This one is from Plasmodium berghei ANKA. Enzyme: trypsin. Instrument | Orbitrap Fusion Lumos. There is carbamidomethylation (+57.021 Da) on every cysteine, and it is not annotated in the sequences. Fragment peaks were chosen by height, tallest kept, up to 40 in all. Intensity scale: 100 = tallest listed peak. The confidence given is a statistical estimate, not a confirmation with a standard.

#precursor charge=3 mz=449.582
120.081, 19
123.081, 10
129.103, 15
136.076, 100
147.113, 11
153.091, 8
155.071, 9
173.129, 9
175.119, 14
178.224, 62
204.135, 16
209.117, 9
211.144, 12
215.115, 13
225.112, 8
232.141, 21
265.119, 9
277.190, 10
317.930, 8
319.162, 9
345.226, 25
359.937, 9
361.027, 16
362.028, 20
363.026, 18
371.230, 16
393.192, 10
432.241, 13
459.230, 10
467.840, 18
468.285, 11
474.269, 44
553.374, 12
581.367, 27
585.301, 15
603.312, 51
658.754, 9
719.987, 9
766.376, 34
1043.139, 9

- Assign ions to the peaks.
  175.119 y1, 232.141 y2, 345.226 y3, 474.269 y4, 603.312 y5, 766.376 y6, 371.230 b3, 468.285 b4, 581.367 b5, 215.115 y2-NH3, 585.301 y5-H2O, 553.374 a5, 211.144 int. PI, 136.076 imm(Y)

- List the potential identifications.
  KLEPIYEELGR
Match confidence: firm, 99%

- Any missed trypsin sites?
  Missed sites: 1, after K1.